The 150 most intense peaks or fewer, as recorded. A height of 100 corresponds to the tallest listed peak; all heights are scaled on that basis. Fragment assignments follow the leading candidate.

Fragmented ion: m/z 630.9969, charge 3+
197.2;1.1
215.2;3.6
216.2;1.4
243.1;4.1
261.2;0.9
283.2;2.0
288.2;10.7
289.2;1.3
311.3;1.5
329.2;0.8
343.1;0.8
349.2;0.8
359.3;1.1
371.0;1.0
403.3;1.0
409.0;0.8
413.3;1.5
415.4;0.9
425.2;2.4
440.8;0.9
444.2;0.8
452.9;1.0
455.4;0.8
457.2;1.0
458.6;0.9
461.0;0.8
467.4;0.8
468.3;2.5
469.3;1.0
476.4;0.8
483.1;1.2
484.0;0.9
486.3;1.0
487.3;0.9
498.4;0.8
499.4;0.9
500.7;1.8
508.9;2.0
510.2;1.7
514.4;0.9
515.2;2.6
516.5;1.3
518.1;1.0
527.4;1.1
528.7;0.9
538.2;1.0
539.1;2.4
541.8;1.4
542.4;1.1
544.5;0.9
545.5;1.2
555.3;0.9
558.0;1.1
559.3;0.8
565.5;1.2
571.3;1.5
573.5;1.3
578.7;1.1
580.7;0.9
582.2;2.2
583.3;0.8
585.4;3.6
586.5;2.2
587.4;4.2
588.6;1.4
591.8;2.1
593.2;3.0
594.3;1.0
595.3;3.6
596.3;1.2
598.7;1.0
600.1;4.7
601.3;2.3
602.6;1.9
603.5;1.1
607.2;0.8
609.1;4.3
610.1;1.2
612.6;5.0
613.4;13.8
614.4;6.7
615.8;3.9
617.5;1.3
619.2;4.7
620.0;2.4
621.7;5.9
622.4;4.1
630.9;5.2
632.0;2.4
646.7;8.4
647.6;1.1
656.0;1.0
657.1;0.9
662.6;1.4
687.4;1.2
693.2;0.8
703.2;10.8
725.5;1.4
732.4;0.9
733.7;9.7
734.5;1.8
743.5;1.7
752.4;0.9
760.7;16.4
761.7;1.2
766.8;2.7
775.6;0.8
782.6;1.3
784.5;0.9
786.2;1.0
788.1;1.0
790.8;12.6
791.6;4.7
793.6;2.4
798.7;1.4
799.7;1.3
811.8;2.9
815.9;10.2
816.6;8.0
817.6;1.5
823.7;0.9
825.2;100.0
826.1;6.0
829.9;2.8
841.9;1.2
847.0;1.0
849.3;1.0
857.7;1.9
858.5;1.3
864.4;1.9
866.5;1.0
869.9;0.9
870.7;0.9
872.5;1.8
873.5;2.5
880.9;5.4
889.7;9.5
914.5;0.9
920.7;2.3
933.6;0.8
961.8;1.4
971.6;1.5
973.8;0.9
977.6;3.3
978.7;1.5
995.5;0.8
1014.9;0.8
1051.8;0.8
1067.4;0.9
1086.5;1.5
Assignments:
* 515.2 = y5
* 977.6 = y9
* 646.7 = y12++
* 703.2 = y13++
* 760.7 = y14++
* 825.2 = y15++
* 889.7 = y16++
* 600.1 = b5
* 766.8 = b14++
* 815.9 = y15-H2O++
* 215.2 = a2
* 601.3 = b5 13C
* 978.7 = y9 13C
Putative peptide: LEEDLSKVGEEM[Oxidation]GVVIK (0.99)
Precursor mass error: +1.7 ppm; Explained intensity: 39%; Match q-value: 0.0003; From protein: UPF0237 protein SAMN02745229_00421 (SAMN02745229_00421, A0A1M5SWB1); Measured neutral mass: 1889.969 Da

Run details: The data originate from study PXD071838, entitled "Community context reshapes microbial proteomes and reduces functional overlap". Seven gut bacterial species were grown in YCFA medium with wheat straw fiber or fructose as single cultures, pairwise cultures and four-member consortia to test how community partners reshape each species' proteome. Cell pellets and culture supernatants were profiled by GeLC-MS/MS or fractionated shotgun proteomics. Pellets sonicated, supernatant proteins enriched with StrataClean beads; SDS-PAGE lanes cut and in-gel digested (pairwise pellets: S-Trap plus basic pH RP fractionation). C18 nanoLC 100 min gradient, CID on LTQ Orbitrap, Orbitrap Velos Pro or Orbitrap Elite. Proteins were cut into peptides with trypsin. The technique used to fragment the peptides was CID. Fragment tolerance: 0.5 m/z.